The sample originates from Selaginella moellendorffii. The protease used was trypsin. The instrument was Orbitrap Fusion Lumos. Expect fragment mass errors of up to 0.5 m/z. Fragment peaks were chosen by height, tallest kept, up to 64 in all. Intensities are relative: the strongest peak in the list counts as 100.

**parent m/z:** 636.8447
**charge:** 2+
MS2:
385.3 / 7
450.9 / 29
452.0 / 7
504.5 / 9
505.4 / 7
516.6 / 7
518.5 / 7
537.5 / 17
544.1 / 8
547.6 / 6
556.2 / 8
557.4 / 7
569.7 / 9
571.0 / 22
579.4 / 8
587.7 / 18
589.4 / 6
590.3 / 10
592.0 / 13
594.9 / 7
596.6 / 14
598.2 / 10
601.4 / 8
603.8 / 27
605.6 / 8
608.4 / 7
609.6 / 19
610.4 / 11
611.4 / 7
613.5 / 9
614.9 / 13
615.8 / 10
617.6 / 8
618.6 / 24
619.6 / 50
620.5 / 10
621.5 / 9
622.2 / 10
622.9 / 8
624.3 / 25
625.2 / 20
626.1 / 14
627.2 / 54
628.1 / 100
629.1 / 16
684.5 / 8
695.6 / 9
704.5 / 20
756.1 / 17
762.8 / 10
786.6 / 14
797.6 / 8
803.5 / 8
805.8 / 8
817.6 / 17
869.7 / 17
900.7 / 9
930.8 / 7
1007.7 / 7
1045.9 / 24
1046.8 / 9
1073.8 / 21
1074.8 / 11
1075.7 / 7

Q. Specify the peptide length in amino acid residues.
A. 12 amino acid residues.

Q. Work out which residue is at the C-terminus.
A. Lysine, symbol K.

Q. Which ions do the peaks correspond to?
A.
y5: 518.5
y6 +A: 589.4
y7 +D: 704.5
y8 +L: 817.6
y9 +I: 930.8
y10 +D: 1045.9
y11++ +K: 587.7
b5: 569.7
b6 +D: 684.5
p-H2O++: 628.1
y10 isotope: 1046.8

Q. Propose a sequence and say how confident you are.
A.
1) VKDILDAAGNEK 99%

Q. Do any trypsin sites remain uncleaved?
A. 1, namely after K2.

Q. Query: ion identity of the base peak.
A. m/z: 628.1 | Ion: p-H2O++ | Description: the whole peptide after loss of water